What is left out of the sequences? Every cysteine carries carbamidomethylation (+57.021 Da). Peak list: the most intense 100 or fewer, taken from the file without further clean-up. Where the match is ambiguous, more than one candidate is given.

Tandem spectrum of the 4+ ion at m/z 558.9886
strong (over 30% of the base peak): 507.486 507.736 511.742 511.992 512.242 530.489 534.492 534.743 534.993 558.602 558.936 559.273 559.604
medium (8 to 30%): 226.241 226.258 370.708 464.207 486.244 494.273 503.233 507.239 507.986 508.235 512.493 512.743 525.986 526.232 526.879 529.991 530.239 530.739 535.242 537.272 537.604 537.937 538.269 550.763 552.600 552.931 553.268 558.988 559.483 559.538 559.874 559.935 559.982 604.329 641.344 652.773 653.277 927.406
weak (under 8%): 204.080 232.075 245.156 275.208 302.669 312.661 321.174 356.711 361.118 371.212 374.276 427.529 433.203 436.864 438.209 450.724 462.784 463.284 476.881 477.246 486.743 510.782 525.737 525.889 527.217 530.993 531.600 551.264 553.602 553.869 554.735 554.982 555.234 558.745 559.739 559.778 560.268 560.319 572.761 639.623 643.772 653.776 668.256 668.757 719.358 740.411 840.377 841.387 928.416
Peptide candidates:
* KLDHFVCAECS(+79.97)SDDDVKK [strong]
Cleavages seen: 11 of 17 | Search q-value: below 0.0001 | Measured neutral mass: 2231.925 Da
Peaks accounted for: p-H3PO4^4 iso1 = 534.743; p-H3PO4^4 iso2 = 534.993; p-H3PO4^4 = 534.492; p^4 = 558.988; b9^2 = 550.763; b4 = 494.273; b8^2 = 486.244; p-H3PO4^4 iso3 = 535.242; b5 = 641.344; b6^2 = 370.708; y5 = 604.329; b6 = 740.411; b7^2 = 450.724; p-NH3^4 iso2 = 555.234; y6 = 719.358; p-NH3^4 iso1 = 554.982; y5^2 = 302.669; int. CAE = 361.118; y2 = 275.208; b5^2 = 321.174; b8^2 iso1 = 486.743; y3 = 374.276; b5-NH3^2 = 312.661; b4-NH3 = 477.246; b9^2 iso1 = 551.264; y8-H3PO4^2 = 438.209; b6^2 iso1 = 371.212; y4^2 = 245.156; p-NH3^4 = 554.735

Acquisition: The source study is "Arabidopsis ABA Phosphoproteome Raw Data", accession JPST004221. Sampled organism(s): Arabidopsis thaliana. Conditions of this sample: strain: Col-0; genotype: wild type; material: shoot; treatment: abscisic acid (ABA); dose: 50 µM; time: 90 min; extract: phosphopeptide enrichment (HAMMOC). Proteolysis was carried out with trypsin. These are HCD spectra acquired on Q Exactive.